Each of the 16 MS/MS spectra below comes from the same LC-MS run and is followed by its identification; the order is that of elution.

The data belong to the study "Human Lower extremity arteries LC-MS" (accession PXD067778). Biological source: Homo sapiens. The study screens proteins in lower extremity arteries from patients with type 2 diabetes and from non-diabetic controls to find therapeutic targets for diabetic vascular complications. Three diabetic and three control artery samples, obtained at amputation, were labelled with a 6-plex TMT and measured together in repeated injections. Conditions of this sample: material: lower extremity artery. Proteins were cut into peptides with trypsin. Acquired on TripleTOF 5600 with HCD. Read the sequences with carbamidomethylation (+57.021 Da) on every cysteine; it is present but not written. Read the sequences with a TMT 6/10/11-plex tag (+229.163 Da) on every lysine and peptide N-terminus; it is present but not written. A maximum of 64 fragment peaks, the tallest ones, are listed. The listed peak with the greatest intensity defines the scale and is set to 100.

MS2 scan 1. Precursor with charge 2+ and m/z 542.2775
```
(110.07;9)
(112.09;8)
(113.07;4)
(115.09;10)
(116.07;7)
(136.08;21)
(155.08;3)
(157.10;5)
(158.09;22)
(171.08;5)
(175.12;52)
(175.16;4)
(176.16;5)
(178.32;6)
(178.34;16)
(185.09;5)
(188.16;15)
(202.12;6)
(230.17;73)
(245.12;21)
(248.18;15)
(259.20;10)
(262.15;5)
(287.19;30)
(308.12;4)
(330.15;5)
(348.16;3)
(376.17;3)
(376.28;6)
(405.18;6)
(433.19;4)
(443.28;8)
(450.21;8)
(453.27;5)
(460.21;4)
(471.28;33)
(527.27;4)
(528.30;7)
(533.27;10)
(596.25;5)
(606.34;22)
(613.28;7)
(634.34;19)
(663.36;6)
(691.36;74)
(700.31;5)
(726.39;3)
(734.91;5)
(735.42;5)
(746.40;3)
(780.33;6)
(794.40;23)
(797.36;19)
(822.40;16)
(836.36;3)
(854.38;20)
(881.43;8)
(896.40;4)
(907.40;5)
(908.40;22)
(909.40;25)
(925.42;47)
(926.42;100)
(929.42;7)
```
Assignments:
112.09 → Imm-R-NH3
136.08 → Imm-Y
157.10 → internal PS-CO
158.09 → y1-NH3
175.12 → y1
185.09 → internal PS
230.17 → cleaved tag
245.12 → y2-NH3
259.20 → a1
262.15 → y2
287.19 → b1
308.12 → internal SYG
330.15 → internal PSY-H2O
348.16 → internal PSY
376.17 → y3-NH3
405.18 → internal PSYG
433.19 → y4-NH3
443.28 → a3
450.21 → y4
453.27 → b3-H2O
471.28 → b3
533.27 → prec-H2O²⁺
596.25 → y5-NH3
606.34 → a4
613.28 → y5
634.34 → b4
663.36 → a5
691.36 → b5
700.31 → y6
780.33 → y7-NH3
794.40 → a6
797.36 → y7
822.40 → b6
Proposed peptide: GPSYGMSR
Estimated confidence: 0.99
Lower-ranked matches: nothing close
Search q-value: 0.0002

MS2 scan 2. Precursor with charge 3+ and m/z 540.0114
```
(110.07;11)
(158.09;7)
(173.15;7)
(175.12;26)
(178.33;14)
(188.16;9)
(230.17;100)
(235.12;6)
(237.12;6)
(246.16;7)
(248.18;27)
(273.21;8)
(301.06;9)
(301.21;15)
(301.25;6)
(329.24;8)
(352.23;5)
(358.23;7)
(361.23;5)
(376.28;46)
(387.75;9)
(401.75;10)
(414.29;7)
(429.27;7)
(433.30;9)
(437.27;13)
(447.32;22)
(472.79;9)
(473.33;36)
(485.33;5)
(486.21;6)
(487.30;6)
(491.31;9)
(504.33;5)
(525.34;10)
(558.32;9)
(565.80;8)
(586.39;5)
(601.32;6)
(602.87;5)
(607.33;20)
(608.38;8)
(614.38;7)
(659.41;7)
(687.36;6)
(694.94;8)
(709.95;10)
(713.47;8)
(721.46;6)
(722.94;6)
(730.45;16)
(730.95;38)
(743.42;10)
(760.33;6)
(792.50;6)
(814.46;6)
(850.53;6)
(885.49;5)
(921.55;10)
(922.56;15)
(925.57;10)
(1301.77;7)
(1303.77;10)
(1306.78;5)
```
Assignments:
230.17 → cleaved tag
273.21 → a1
301.21 → b1
376.28 → y1
414.29 → b2
485.33 → b3
602.87 → y7²⁺
614.38 → b4
659.41 → y8²⁺
743.42 → b5
814.46 → b6
885.49 → b7
Proposed peptide: ALAEEAAKK
Estimated confidence: 0.99
Lower-ranked matches: nothing close
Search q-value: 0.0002

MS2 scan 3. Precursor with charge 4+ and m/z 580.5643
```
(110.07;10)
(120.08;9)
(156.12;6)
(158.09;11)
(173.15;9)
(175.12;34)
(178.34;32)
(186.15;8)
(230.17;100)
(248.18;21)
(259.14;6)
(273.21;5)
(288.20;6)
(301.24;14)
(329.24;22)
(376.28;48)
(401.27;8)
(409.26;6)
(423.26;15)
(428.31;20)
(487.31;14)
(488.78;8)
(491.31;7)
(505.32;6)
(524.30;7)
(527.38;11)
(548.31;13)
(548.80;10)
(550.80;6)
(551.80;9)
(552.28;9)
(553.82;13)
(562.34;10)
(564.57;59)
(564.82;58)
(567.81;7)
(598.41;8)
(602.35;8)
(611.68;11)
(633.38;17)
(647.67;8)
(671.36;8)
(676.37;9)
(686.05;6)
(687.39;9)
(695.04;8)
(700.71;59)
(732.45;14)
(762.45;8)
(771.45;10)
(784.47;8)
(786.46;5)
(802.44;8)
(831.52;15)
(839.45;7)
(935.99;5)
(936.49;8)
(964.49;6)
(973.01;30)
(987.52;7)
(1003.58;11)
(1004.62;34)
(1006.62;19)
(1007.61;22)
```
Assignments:
120.08 → Imm-F
158.09 → y1-NH3
175.12 → y1
230.17 → cleaved tag
259.14 → y2-NH3
423.26 → b3²⁺
488.78 → b4²⁺
524.30 → b5²⁺
552.28 → y4
564.57 → prec-CH4SO⁴⁺
564.82 → prec-CH4SO⁴⁺ iso1
567.81 → b6²⁺
Proposed peptide: EKEMASM[Oxidation]KEEFTR
Estimated confidence: 0.90
Lower-ranked matches: nothing close
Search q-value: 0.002
Another precursor seems to contribute: VVVAADK (2+, m/z 580.38): y1 376.28, b2 428.31, y2 491.31, b3 527.38, y3 562.34, b4 598.41, y4 633.38, y5 732.45, b6 784.47, y6 831.52

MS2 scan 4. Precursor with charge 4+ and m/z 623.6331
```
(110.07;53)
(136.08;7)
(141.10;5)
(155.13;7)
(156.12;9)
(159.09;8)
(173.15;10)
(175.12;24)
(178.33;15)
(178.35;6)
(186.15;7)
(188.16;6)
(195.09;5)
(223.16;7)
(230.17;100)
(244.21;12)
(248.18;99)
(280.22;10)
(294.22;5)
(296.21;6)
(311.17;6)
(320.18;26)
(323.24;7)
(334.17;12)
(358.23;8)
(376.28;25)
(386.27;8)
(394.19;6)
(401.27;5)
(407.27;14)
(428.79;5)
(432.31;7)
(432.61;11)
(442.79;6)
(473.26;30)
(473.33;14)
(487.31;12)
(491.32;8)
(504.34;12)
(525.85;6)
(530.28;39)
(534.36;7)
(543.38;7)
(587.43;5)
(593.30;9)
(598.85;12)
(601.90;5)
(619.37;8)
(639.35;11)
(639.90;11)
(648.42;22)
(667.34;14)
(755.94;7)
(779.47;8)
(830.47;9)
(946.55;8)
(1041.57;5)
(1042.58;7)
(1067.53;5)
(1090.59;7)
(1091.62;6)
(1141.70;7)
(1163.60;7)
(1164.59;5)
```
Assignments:
110.07 → Imm-H
175.12 → y1
230.17 → cleaved tag
323.24 → y3²⁺
386.27 → b1
432.61 → b7³⁺
525.85 → b5-NH3²⁺
534.36 → b5²⁺
598.85 → y8²⁺
619.37 → prec-NH3⁴⁺
639.90 → b7-NH3²⁺
648.42 → b7²⁺
946.55 → y6
Proposed peptide: RKPLNIDHLGEDKLR
Estimated confidence: 0.90
Lower-ranked matches: nothing close
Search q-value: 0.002

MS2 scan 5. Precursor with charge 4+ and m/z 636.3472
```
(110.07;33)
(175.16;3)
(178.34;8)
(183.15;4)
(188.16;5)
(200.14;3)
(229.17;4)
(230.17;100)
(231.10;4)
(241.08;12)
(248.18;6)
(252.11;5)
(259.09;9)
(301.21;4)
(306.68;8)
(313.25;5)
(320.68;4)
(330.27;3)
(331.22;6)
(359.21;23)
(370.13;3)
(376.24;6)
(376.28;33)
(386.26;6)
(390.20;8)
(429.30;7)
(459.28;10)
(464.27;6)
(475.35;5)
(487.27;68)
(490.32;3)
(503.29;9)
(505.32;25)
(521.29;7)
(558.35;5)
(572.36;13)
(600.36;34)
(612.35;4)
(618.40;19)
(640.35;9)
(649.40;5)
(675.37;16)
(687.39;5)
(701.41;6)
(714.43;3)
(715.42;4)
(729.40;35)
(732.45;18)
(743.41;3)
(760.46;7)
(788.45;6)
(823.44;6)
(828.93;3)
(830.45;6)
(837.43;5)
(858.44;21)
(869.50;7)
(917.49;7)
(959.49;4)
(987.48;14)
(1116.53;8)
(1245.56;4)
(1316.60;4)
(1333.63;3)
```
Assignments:
110.07 → Imm-H
230.17 → cleaved tag
231.10 → internal EE-CO
241.08 → internal EE-H2O
252.11 → internal HN
259.09 → internal EE
331.22 → a1
359.21 → b1
376.28 → y1
429.30 → internal AK
459.28 → a2
487.27 → b2
505.32 → y2
572.36 → a3
600.36 → b3
618.40 → y3
649.40 → y7²⁺
687.39 → internal EEAK
701.41 → a4
714.43 → y4-H2O
715.42 → y4-NH3
729.40 → b4
732.45 → y4
828.93 → b10-NH3²⁺
837.43 → b10²⁺
858.44 → b5
869.50 → y5
959.49 → a6
987.48 → b6
1116.53 → b7
1245.56 → b8
1316.60 → b9
Proposed peptide: EQLEEEEEAKHNLEK
Estimated confidence: 0.99
Lower-ranked matches: nothing close
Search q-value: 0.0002

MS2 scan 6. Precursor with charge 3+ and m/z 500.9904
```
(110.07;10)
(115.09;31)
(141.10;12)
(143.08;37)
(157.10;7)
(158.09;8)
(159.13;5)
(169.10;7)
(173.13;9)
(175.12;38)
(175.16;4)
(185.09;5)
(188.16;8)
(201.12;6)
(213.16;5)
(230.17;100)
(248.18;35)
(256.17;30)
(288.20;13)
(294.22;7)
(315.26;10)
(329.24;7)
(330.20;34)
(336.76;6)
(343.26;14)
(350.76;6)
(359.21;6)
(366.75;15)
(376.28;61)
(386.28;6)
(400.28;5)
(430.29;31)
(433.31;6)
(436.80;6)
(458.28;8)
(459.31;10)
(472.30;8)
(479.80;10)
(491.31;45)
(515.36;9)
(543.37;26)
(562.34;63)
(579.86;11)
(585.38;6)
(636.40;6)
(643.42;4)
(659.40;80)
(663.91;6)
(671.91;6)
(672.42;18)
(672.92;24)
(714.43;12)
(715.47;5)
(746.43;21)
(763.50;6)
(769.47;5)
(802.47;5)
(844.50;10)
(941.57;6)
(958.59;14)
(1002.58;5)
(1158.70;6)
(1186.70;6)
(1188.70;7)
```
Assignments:
158.09 → y1-NH3
175.12 → y1
230.17 → cleaved tag
315.26 → a1
343.26 → b1
366.75 → y4²⁺
430.29 → b2
479.80 → y6²⁺
543.37 → b3
579.86 → y8²⁺
715.47 → y4-NH3
769.47 → b5
941.57 → y6-NH3
958.59 → y6
1158.70 → y8
Proposed peptide: ISLPESLKR
Estimated confidence: 0.98
Lower-ranked matches: nothing close
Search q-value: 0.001

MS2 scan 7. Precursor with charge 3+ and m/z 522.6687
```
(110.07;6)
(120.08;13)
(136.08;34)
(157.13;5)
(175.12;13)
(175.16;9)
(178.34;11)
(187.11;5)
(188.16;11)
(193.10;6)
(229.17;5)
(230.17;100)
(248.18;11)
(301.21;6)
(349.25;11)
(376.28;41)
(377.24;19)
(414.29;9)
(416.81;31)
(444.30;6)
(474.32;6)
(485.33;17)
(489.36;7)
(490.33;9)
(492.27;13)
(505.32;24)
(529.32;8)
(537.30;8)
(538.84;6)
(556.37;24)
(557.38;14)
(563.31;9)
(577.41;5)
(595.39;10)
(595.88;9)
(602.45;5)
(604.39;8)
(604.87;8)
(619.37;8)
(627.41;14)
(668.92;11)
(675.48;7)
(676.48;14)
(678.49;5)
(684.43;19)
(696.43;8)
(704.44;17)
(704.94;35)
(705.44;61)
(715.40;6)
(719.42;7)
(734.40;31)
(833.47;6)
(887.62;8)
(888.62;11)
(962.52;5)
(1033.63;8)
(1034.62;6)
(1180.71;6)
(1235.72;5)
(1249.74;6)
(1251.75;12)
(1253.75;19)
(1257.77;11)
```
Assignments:
120.08 → Imm-F
230.17 → cleaved tag
349.25 → a1
376.28 → y1
377.24 → b1
416.81 → y3²⁺
474.32 → y4²⁺
490.33 → b2
538.84 → y5²⁺
595.39 → y6²⁺
619.37 → b3
734.40 → b4
833.47 → b5
Proposed peptide: FLEDVKK
Estimated confidence: 0.99
Lower-ranked matches: nothing close
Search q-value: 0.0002

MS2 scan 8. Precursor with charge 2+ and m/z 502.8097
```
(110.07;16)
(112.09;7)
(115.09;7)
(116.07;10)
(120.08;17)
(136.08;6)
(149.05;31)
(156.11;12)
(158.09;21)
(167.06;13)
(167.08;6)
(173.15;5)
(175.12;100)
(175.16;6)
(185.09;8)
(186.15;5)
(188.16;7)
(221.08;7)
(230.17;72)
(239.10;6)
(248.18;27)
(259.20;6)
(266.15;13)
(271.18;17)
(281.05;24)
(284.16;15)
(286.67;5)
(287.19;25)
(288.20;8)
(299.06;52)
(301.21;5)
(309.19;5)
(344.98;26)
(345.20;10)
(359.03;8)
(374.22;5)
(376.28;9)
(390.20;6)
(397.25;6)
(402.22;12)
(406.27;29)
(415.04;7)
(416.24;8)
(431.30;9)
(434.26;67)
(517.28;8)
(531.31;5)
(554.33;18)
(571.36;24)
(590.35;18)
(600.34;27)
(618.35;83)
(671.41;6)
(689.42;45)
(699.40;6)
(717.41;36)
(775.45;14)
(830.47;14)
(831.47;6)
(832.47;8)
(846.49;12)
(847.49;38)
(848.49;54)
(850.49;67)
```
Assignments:
112.09 → Imm-R-NH3
120.08 → Imm-F
158.09 → y1-NH3
175.12 → y1
230.17 → cleaved tag
259.20 → a1
266.15 → internal PSV-H2O
271.18 → y2-NH3
284.16 → internal PSV
287.19 → b1
288.20 → y2
397.25 → internal PSVL
406.27 → a2
434.26 → b2
531.31 → b3
554.33 → y5-NH3
571.36 → y5
590.35 → a4
600.34 → b4-H2O
618.35 → b4
689.42 → a5
699.40 → b5-H2O
717.41 → b5
Proposed peptide: GFPSVLR
Estimated confidence: 0.99
Lower-ranked matches: nothing close
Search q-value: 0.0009

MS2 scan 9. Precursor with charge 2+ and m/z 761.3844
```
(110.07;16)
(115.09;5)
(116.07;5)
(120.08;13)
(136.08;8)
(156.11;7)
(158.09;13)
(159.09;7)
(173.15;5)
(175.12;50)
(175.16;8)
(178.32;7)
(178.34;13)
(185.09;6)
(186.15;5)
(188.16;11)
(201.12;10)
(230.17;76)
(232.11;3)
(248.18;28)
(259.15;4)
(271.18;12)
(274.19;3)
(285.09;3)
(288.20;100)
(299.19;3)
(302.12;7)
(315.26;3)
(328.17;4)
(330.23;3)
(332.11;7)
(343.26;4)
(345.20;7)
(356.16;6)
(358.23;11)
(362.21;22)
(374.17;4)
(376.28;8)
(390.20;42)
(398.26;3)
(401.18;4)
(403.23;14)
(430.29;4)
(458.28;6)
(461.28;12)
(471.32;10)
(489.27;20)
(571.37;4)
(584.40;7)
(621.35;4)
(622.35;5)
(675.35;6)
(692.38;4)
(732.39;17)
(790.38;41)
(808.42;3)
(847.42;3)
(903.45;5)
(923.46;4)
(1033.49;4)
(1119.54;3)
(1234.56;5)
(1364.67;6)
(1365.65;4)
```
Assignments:
158.09 → y1-NH3
159.09 → Imm-W
175.12 → y1
230.17 → cleaved tag
271.18 → y2-NH3
288.20 → y2
302.12 → internal WD
332.11 → internal TDD
362.21 → a1
390.20 → b1
401.18 → internal VWD
403.23 → y3
461.28 → a2
489.27 → b2
675.35 → b3
732.39 → y6
790.38 → b4
847.42 → y7
903.45 → b5
1033.49 → y8
1119.54 → b7
1234.56 → b8
Proposed peptide: CVWDLTDDLR
Estimated confidence: 0.99
Lower-ranked matches: nothing close
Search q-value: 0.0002

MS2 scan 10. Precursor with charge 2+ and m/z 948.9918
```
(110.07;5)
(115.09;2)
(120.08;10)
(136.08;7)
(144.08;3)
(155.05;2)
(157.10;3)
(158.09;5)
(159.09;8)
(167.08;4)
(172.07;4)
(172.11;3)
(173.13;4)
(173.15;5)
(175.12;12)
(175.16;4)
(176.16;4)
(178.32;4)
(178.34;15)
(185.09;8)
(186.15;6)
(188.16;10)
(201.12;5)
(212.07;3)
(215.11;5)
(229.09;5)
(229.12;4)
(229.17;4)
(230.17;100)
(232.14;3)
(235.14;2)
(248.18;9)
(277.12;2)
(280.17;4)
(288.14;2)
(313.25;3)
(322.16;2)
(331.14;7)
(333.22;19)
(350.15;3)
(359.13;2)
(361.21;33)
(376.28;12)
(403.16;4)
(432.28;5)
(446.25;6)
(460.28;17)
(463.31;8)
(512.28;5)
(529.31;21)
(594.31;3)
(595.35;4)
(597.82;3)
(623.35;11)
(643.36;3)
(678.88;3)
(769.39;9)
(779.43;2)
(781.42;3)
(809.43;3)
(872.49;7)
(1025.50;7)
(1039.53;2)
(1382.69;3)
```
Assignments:
136.08 → Imm-Y
158.09 → y1-NH3
159.09 → Imm-W
175.12 → y1
215.11 → y2-NH3
230.17 → cleaved tag
232.14 → y2
333.22 → a1
361.21 → b1
403.16 → internal WTD
432.28 → a2
460.28 → b2
512.28 → y5-NH3
529.31 → y5
595.35 → a3
623.35 → b3
809.43 → b4
872.49 → y8
1025.50 → b6
Proposed peptide: MVYWTDITEPSIGR
Estimated confidence: 0.99
Lower-ranked matches: nothing close
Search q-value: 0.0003

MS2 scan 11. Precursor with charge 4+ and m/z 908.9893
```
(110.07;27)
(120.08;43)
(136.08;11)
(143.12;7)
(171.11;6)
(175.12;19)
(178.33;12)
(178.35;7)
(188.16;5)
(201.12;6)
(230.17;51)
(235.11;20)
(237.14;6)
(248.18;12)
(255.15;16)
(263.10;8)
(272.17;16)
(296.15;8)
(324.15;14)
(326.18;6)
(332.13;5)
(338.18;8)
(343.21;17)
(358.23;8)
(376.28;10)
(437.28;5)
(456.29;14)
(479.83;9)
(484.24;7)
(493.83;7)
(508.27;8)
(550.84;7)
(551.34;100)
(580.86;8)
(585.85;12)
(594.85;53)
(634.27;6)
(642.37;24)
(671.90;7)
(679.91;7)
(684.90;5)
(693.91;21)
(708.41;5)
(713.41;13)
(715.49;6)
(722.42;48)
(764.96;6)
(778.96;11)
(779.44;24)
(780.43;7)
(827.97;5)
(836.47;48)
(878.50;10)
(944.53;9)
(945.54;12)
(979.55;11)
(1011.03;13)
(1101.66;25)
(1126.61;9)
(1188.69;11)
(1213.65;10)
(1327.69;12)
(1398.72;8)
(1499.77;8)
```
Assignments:
110.07 → Imm-H
120.08 → Imm-F
143.12 → internal GL-CO
171.11 → internal GL
175.12 → y1
201.12 → internal TV
230.17 → cleaved tag
235.11 → internal FS
237.14 → internal VH
255.15 → y2-NH3
263.10 → internal DF
272.17 → y2
296.15 → internal HW-CO
324.15 → internal HW
326.18 → y3-NH3
338.18 → internal TVH
343.21 → y3
358.23 → b1
437.28 → b4²⁺
456.29 → y4
484.24 → internal PTGID
493.83 → b5²⁺
508.27 → internal HWIA
551.34 → b6²⁺
585.85 → b7-H2O²⁺
594.85 → b7²⁺
642.37 → y5
684.90 → b9-H2O²⁺
693.91 → b9²⁺
713.41 → b10-H2O²⁺
715.49 → b2
722.42 → b10²⁺
778.96 → b11²⁺
779.44 → y6
836.47 → b12²⁺
878.50 → y7
979.55 → y8
1011.03 → b15²⁺
1101.66 → b6
1126.61 → y9
1188.69 → b7
1213.65 → y10
1327.69 → y11
1398.72 → y12
1499.77 → y13
Proposed peptide: QKTGLDSPTGIDFSDITANSFTVHWIAPR
Estimated confidence: 0.99
Lower-ranked matches: nothing close
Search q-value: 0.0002

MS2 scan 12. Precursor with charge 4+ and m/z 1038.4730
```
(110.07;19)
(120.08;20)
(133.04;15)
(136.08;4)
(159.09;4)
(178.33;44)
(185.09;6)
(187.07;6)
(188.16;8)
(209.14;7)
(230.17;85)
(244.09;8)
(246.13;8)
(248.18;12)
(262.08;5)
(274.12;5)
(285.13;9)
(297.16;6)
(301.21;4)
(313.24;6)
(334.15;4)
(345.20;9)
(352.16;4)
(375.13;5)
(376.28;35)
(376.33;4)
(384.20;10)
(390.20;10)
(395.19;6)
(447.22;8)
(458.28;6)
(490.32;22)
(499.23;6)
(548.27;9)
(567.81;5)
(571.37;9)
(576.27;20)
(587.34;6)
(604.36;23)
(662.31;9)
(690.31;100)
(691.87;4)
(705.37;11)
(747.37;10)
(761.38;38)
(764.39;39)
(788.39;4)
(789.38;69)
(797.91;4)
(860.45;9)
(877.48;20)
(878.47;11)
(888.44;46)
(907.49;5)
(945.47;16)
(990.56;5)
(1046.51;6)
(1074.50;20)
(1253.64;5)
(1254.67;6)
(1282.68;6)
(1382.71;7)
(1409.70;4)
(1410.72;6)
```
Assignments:
110.07 → Imm-H
120.08 → Imm-F
133.04 → Imm-C(cam)
187.07 → internal GE
230.17 → cleaved tag
244.09 → internal EN
246.13 → internal CI-CO
262.08 → internal CT
274.12 → internal CI
285.13 → internal FH
352.16 → internal HVD
375.13 → internal MDQ
376.28 → y1
384.20 → internal VFH
390.20 → b1
447.22 → b2
490.32 → y2
499.23 → internal FHVD
548.27 → a3
576.27 → b3
587.34 → y3-NH3
604.36 → y3
662.31 → a4
690.31 → b4
747.37 → y4-NH3
761.38 → a5
764.39 → y4
789.38 → b5
860.45 → y5-NH3
877.48 → y5
888.44 → b6
945.47 → b7
990.56 → y6
1046.51 → a8
1074.50 → b8
Proposed peptide: CGENVVGEGTGCTAMDQVFHVDCFTCIICNNK
Estimated confidence: 0.90
Lower-ranked matches: nothing close
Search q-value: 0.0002

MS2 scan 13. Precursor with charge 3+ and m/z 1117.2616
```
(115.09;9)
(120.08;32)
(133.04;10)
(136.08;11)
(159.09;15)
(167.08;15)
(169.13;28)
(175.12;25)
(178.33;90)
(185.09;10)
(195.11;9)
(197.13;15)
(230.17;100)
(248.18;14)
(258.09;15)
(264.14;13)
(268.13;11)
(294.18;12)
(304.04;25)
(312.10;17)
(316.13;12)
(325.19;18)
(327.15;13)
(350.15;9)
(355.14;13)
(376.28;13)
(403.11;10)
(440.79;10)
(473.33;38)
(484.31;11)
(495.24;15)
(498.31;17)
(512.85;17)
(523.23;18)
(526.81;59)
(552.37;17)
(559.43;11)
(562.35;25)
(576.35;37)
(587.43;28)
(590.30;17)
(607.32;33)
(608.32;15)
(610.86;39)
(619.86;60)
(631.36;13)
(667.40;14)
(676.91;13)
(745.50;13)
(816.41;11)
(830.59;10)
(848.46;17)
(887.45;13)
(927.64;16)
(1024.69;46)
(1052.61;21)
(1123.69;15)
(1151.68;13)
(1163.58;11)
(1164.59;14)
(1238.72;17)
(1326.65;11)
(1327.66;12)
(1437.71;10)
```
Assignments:
120.08 → Imm-F
136.08 → Imm-Y
159.09 → Imm-W
175.12 → y1
230.17 → cleaved tag
325.19 → internal PVQ
498.31 → b5²⁺
526.81 → b6²⁺
559.43 → a1
576.35 → b7²⁺
587.43 → b1
590.30 → y5-NH3
607.32 → y5
610.86 → b8-H2O²⁺
619.86 → b8²⁺
667.40 → b9-H2O²⁺
745.50 → b3
848.46 → y7
1052.61 → b6
1123.69 → a7
1151.68 → b7
1163.58 → y9
1164.59 → y9 iso1
1238.72 → b8
1326.65 → y10
1327.66 → y10 iso1
Proposed peptide: KASYSGVSLFSNPVQYWEIQPSTFR
Estimated confidence: 0.90
Lower-ranked matches: nothing close
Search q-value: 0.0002

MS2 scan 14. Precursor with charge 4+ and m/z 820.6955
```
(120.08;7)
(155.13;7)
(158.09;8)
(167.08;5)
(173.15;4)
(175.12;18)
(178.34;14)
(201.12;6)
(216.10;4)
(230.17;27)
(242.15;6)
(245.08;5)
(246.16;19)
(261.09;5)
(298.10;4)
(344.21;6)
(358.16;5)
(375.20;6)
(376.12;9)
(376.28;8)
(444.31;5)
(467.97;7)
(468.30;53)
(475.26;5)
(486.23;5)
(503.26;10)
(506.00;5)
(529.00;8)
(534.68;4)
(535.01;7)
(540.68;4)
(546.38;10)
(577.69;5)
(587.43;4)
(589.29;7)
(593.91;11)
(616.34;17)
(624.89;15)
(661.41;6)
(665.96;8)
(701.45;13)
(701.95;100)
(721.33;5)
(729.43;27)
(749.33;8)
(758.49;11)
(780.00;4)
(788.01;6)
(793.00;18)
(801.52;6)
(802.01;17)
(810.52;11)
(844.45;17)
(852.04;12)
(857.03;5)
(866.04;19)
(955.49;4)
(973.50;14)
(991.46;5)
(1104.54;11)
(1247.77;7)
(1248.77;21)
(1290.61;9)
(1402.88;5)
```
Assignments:
158.09 → y1-NH3
175.12 → y1
201.12 → internal IS
216.10 → internal SQ
230.17 → cleaved tag
242.15 → internal LQ
245.08 → internal ED
246.16 → y2
261.09 → internal EM
358.16 → internal EDI
375.20 → y3
376.12 → internal MED
468.30 → b6³⁺
486.23 → y4-NH3
503.26 → y4
506.00 → b7³⁺
535.01 → b8³⁺
577.69 → b9³⁺
587.43 → b1
593.91 → b4²⁺
616.34 → y5
701.95 → b6²⁺
729.43 → y6
758.49 → b7²⁺
793.00 → b8-H2O²⁺
802.01 → b8²⁺
844.45 → y7
857.03 → b9-H2O²⁺
866.04 → b9²⁺
955.49 → y8-H2O
973.50 → y8
1104.54 → y9
1290.61 → y11
1402.88 → b6
Proposed peptide: KKLETDISQMQGEMEDILQEAR
Estimated confidence: 0.99
Lower-ranked matches: nothing close
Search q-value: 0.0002

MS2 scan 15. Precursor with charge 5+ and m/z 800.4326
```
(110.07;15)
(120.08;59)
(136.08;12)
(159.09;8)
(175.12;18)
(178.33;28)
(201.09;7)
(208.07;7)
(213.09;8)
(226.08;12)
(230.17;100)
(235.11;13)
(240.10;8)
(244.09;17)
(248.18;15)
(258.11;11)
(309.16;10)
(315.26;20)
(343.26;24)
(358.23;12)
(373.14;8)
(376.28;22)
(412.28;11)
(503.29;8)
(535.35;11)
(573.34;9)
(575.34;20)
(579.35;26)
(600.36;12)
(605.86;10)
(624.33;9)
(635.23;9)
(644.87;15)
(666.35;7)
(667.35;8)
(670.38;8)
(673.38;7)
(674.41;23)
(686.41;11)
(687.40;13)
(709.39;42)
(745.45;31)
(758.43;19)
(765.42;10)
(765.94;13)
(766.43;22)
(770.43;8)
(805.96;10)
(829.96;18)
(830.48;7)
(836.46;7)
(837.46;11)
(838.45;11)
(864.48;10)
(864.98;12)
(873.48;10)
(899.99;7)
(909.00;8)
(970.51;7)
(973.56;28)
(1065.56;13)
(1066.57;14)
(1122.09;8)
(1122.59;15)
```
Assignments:
110.07 → Imm-H
175.12 → y1
230.17 → cleaved tag
358.23 → b1
579.35 → b6²⁺
600.36 → b3
605.86 → y8²⁺
644.87 → b7²⁺
670.38 → y9²⁺
673.38 → internal EEGK
709.39 → b8²⁺
765.94 → b9²⁺
770.43 → y11²⁺
805.96 → y12²⁺
829.96 → b10²⁺
864.48 → b11-H2O²⁺
864.98 → b11-NH3²⁺
873.48 → b11²⁺
899.99 → b12-H2O²⁺
909.00 → b12²⁺
970.51 → y15²⁺
Proposed peptide: QLEAEKMELQSALEEAEASLEHEEGKILR
Estimated confidence: 0.99
Lower-ranked matches: nothing close
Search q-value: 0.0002

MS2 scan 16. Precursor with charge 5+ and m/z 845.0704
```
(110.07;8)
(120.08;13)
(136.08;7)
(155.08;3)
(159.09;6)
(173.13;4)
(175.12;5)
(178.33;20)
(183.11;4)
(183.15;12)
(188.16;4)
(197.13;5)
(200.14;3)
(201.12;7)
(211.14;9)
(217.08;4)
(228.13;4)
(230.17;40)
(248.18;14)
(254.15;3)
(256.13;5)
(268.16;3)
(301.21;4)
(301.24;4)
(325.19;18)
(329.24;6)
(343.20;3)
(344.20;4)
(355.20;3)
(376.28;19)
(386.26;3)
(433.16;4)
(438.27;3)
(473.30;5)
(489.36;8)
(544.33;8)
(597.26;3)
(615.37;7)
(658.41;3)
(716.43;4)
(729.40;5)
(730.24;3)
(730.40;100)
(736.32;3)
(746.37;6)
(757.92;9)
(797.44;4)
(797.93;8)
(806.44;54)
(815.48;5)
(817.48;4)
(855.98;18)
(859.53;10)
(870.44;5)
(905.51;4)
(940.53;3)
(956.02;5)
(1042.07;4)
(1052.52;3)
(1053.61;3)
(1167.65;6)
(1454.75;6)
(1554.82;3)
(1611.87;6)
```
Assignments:
173.13 → internal IS-CO
183.11 → internal IS-H2O
183.15 → internal IP-CO
197.13 → internal VP
200.14 → internal IN-CO
201.12 → internal IS
211.14 → internal IP
217.08 → internal SE
228.13 → internal IN
230.17 → cleaved tag
301.24 → a1
325.19 → internal PIN
329.24 → b1
376.28 → y1
386.26 → b2
433.16 → internal SETD
438.27 → internal IPIN
473.30 → b3
489.36 → y2
544.33 → b4
615.37 → b5
730.40 → b6
757.92 → y11²⁺
797.44 → y12-H2O²⁺
797.93 → y12-NH3²⁺
806.44 → y12²⁺
855.98 → y13²⁺
859.53 → y5
905.51 → y14²⁺
940.53 → b8
956.02 → y15²⁺
1042.07 → y17²⁺
1053.61 → b9
1167.65 → b10
1611.87 → y12
Proposed peptide: VGSAADIPINISETDLSLLTATVVPPSGREEPCLLK
Estimated confidence: 0.99
Lower-ranked matches: nothing close
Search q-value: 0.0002